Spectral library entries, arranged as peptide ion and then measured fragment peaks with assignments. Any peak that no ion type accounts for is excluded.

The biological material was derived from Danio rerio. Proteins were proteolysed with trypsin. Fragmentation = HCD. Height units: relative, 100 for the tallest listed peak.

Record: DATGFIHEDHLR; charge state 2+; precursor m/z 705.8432
806.392/100.0% "y6", 425.263/46.5% "y3", 919.477/46.2% "y7", 669.333/37.2% "y5", 403.700/34.0% "y6++", 1123.572/29.7% "y9",
159.077/25.0% "a2", 175.119/24.1% "y1", 612.811/22.5% "y10++", 327.131/20.5% "b4-H2O", 187.072/19.3% "b2", 562.287/18.6% "y9++",
540.290/17.9% "y4", 1066.546/15.9% "y8", 492.210/15.5% "b5", 460.242/13.1% "y7++", 345.141/12.8% "b4", 464.215/10.9% "a5",
696.838/9.8% "precursor-H2O++", 1224.614/9.2% "y10", 648.330/9.1% "y11++", 306.145/8.4% "TGF internal", 533.776/8.1% "y8++", 986.424/7.5% "b9",
288.204/7.1% "y2", 474.199/6.8% "b5-H2O", 789.366/6.3% "y6-NH3", 288.119/6.2% "b3", 270.109/6.1% "b3-H2O"
Confidence: high, 99%